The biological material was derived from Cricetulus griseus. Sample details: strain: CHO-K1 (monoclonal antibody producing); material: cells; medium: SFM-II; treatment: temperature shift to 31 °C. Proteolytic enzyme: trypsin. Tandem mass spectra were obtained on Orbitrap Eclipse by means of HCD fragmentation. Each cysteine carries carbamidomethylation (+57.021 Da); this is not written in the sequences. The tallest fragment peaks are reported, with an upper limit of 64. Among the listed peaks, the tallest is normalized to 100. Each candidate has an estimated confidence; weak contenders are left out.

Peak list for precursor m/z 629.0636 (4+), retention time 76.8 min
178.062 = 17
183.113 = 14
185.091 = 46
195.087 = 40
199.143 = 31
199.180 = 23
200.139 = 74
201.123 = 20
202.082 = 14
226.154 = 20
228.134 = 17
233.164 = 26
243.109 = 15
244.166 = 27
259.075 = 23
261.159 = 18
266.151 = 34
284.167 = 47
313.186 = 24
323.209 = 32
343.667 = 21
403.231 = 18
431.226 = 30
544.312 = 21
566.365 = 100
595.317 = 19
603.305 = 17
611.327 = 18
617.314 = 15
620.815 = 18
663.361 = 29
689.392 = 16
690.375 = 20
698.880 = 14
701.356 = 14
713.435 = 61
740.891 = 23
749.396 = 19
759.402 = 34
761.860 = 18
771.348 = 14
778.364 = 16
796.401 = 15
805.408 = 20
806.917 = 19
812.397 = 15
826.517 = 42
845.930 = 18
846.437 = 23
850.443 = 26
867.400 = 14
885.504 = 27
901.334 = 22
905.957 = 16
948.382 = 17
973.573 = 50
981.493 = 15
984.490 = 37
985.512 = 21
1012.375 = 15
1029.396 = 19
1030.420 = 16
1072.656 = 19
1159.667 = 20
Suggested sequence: VVNMNQQSDTADLLGGFKPVDHK
P(correct): 0.90
Next best: none found
Molecular formula: C108H173N31O36S
Calculated mass: 2512.2380 Da
Mass error: -5.1 ppm
Explained intensity: 14%
Precursor neutral mass: 2512.225 Da
Residues whose order the peaks leave open: M4-S8, D9-T10, D12-K18, P19-D21, H22-K23
Fragment ions:
178.062 = 17 n/a
183.113 = 14 n/a
185.091 = 46 n/a
195.087 = 40 n/a
199.143 = 31 b2
199.180 = 23 n/a
200.139 = 74 n/a
201.123 = 20 n/a
202.082 = 14 n/a
226.154 = 20 n/a
228.134 = 17 n/a
233.164 = 26 n/a
243.109 = 15 n/a
244.166 = 27 n/a
259.075 = 23 n/a
261.159 = 18 n/a
266.151 = 34 n/a
284.167 = 47 y2
313.186 = 24 b3
323.209 = 32 n/a
343.667 = 21 n/a
403.231 = 18 n/a
431.226 = 30 n/a
544.312 = 21 n/a
566.365 = 100 n/a
595.317 = 19 y5
603.305 = 17 n/a
611.327 = 18 n/a
617.314 = 15 n/a
620.815 = 18 n/a
663.361 = 29 y12^2
689.392 = 16 n/a
690.375 = 20 n/a
698.880 = 14 y13^2
701.356 = 14 n/a
713.435 = 61 n/a
740.891 = 23 y14-NH3^2
749.396 = 19 n/a
759.402 = 34 n/a
761.860 = 18 n/a
771.348 = 14 n/a
778.364 = 16 n/a
796.401 = 15 n/a
805.408 = 20 n/a
806.917 = 19 y15^2
812.397 = 15 n/a
826.517 = 42 n/a
845.930 = 18 n/a
846.437 = 23 n/a
850.443 = 26 n/a
867.400 = 14 n/a
885.504 = 27 n/a
901.334 = 22 n/a
905.957 = 16 y17-NH3^2
948.382 = 17 n/a
973.573 = 50 n/a
981.493 = 15 n/a
984.490 = 37 n/a
985.512 = 21 n/a
1012.375 = 15 n/a
1029.396 = 19 n/a
1030.420 = 16 n/a
1072.656 = 19 n/a
1159.667 = 20 n/a